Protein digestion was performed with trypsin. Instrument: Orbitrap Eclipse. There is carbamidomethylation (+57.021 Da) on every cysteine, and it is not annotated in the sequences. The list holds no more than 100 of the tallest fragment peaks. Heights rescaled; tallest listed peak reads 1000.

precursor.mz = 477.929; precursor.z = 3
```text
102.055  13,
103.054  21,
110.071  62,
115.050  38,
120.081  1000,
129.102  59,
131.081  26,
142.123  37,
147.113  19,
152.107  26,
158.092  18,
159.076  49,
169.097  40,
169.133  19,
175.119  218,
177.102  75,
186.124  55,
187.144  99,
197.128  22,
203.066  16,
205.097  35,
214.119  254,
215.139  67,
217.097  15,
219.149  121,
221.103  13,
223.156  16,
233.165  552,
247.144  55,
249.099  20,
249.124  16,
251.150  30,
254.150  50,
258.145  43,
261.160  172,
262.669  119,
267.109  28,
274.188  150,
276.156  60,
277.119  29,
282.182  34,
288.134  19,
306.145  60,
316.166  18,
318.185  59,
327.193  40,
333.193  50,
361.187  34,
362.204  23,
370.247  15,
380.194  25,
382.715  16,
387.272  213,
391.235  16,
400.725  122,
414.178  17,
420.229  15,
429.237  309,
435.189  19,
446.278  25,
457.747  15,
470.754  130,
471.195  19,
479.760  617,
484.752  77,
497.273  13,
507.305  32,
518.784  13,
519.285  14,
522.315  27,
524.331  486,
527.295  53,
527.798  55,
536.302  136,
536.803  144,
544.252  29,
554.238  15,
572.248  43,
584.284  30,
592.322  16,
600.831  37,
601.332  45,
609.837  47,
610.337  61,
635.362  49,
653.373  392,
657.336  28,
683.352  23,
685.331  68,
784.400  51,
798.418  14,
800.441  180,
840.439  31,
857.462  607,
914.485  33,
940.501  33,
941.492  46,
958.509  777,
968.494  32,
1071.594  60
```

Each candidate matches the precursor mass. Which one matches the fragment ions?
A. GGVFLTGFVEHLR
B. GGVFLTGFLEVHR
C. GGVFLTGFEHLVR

GGVFLTGFEHLVR, labeled C. How many b and y ions match? 15 for A, 15 for B and 19 for C.

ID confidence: 99%
Ions assigned: y1 (175.119), y2 (274.188), y3 (387.272), y4 (524.331), y4(2+) (262.669), y5 (653.373), y5(2+) (327.193), y6 (800.441), y6(2+) (400.725), y7 (857.462), y7(2+) (429.237), y8 (958.509), y8(2+) (479.760), y9 (1071.594), y9(2+) (536.302), y10(2+) (609.837), b2 (115.050), b3 (214.119), b4 (361.187), y1-17 (158.092), y3-17 (370.247), y4-17 (507.305), y5-18 (635.362), y5-18(2+) (318.185), y7-17 (840.439), y7-18(2+) (420.229), y8-18 (940.501), y8-17 (941.492), y8-18(2+) (470.754), y9-18(2+) (527.295), y10-18(2+) (600.831), a3 (186.124), a4 (333.193), internal TG-28 (131.081), internal TG (159.076), internal GF-28 (177.102), internal LT-28 (187.144), internal LT-18 (197.128), internal GF (205.097), internal LT (215.139), internal VF-28 (219.149), internal HL-28 (223.156), internal FL-28 (233.165), internal VF (247.144), internal EH-18 (249.099), internal FE-28 (249.124), internal HL (251.150), internal FL (261.160), internal EH (267.109), internal FE (277.119), internal TGF-18 (288.134), internal TGF (306.145), internal EHL (380.194), internal FEH (414.178), internal TGFE (435.189), internal GFEH (471.195), Imm-E (102.055), Imm-H (110.071), Imm-F (120.081), y9-18(2+) isotope (527.798), y9(2+) isotope (536.803), y10-18(2+) isotope (601.332), y10(2+) isotope (610.337)